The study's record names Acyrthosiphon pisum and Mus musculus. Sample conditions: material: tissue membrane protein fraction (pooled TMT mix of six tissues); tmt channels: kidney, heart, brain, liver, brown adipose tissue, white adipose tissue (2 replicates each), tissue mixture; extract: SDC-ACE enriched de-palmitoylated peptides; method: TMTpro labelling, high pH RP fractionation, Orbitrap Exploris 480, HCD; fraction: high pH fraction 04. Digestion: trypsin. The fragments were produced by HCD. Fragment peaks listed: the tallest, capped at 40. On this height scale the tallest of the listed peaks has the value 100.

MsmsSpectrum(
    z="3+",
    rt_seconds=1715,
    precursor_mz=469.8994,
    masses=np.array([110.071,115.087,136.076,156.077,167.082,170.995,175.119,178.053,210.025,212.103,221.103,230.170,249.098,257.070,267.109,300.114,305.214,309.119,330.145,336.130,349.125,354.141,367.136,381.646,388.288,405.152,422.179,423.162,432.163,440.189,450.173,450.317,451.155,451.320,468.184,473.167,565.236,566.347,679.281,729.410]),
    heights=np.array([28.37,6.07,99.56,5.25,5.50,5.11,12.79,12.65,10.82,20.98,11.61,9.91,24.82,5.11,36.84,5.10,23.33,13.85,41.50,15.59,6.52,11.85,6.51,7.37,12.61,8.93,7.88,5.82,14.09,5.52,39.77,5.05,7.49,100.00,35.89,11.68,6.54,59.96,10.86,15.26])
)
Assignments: 451.32 [y1 +K[+304.2071]], 566.35 [y2 +D], 729.41 [y3 +Y], 267.11 [b2 +EH], 354.14 [b3 +S], 468.18 [b4 +N], 565.24 [b5 +P], 679.28 [b6 +N], 249.10 [b2-H2O], 336.13 [b3-H2O], 450.17 [b4-H2O], 451.16 [b4-NH3], 440.19 [a4], 212.10 [internal NP], 110.07 [imm(H)], 136.08 [imm(Y)], 305.21 [tag ion]
ID: EHSNPNYDK[+304.2071]
Estimated probability: 0.99
Mods: a TMTpro tag on K9
Chemical formula: C54[13C]7H91N15[15N]2O21
Monoisotopic mass: 1406.6751 Da
Precursor mass error: +0.9 ppm
Share of listed intensity explained: 70%
From protein: Cytoplasmic dynein 1 heavy chain 1 (Dync1h1, Q9JHU4)
Organism: Mus musculus